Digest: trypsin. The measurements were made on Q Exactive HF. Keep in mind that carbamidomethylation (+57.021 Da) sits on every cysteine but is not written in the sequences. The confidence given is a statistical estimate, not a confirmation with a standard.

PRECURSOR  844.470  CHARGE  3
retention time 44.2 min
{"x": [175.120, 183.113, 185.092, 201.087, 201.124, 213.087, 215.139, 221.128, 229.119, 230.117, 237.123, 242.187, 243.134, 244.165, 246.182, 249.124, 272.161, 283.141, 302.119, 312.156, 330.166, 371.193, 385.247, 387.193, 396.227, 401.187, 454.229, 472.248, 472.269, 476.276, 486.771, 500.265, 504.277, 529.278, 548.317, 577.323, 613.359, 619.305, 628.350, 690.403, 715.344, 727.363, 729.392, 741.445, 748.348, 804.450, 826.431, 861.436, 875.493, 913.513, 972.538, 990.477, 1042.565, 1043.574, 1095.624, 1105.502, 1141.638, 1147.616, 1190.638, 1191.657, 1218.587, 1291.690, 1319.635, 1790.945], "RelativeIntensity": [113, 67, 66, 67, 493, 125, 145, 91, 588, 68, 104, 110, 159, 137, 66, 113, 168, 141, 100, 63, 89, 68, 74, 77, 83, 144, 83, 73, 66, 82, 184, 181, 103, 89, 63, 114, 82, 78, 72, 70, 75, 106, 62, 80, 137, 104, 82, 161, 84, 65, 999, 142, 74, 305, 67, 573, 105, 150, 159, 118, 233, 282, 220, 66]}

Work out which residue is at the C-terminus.
Residue: lysine (K).

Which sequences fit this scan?
VETGILKPGM(ox)VVTFAPANLTTEVK
Probability correct: 0.95

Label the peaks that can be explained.
a2+ 201.124
internal LT 215.139
internal TF-CO 221.128
b2+ 229.119
internal LK 242.187
y2+ 246.182
internal TF 249.124
internal TGI 272.161
internal PAN 283.141
internal PGM(ox) 302.119
b3-H2O+ 312.156
b3+ 330.166
internal TGIL 385.247
b4+ 387.193
internal PANL 396.227
internal PGM(ox)V 401.187
y4+ 476.276
y9++ 486.771
b5+ 500.265
y5+ 577.323
b6+ 613.359
y6+ 690.403
b7+ 741.445
y7+ 804.450
y8+ 875.493
y9+ 972.538
b10+ 1042.565
y10+ 1043.574
b11+ 1141.638
y11+ 1190.638
y12+ 1291.690
y17+ 1790.945